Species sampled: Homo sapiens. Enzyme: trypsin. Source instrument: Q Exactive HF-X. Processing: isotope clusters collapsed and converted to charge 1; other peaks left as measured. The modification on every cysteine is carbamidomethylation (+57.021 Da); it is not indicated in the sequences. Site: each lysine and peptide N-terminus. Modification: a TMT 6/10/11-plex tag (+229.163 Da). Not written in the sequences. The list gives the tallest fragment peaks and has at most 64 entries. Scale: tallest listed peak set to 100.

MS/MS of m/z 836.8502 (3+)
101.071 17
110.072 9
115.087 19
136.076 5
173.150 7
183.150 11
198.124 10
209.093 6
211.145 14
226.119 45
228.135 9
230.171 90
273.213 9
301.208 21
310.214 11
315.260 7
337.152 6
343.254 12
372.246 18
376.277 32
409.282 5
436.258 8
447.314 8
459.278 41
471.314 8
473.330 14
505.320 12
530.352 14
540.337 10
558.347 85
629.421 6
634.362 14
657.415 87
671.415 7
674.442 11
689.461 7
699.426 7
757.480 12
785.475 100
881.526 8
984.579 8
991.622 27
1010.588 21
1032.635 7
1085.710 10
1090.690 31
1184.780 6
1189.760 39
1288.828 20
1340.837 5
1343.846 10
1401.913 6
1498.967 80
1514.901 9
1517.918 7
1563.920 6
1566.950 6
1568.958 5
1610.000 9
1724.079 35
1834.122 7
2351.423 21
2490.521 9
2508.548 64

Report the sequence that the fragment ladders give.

The neutral mass is 2507.529 Da for the 3+ precursor at m/z 836.8502.

y ladder, read from the C-terminal end, beginning with water plus a proton (19.018):
y1 376.277: +357.259 = K(+229.16)
y2 505.320: +129.043 = E
y3 634.362: +129.042 = E
y4 991.622: +357.260 = K(+229.16)
y5 1090.690: +99.068 = V
y6 1189.760: +99.070 = V
y7 1288.828: +99.068 = V
y8 1401.913: +113.085 = L/I
y9 1498.967: +97.054 = P
y11 1724.079: +225.112 = a gap that could be P + Q
Going from the last y ion to the whole peptide (MH+): 784.46 = residues not identified by this step

Beginning at a proton (1.007), read the b ions from the N-terminus:
b1 301.208: +300.201 = A with the terminal +229.16
b2 372.246: +71.038 = A
b3 459.278: +87.032 = S
b4 558.347: +99.069 = V
b5 657.415: +99.068 = V
b6 785.475: +128.060 = Q
b8 1010.588: +225.113 = a gap that could be P + Q
b? 1517.918: +507.330 = residues not identified by this step

Partial sequence: AASVVQ[225.113]PLVVVKEEK. L = Leu or Ile.

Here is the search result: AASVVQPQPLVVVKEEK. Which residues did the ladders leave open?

225.113 = PQ (calculated 225.111)
Peptide mass: 2507.530 Da (calculated).

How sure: 0.99
Assignments: 785.475: b6, 230.171: whole tag, 657.415: b5, 558.347: b4, 1498.967: y9, 2508.548: parent, 226.119: internal-QP, 459.278: b3, 1189.760: y6, 1724.079: y11, 376.277: y1, 1090.690: y5, 991.622: y4, 1010.588: b8, 301.208: b1, 1288.828: y7, 372.246: b2, 101.071: imm Q, 530.352: a4, 634.362: y3, 211.145: internal-PL, 505.320: y2, 757.480: a6, 310.214: internal-PLV, 183.150: internal-PL-CO, 198.124: internal-QP-CO, 540.337: b4-H2O, 228.135: internal-VQ, 1610.000: y10-NH3, 273.213: a1, 436.258: internal-PQPL, 1834.122: y12-H2O, 1517.918: b13, 629.421: a5, 1401.913: y8, 409.282: internal-PLVV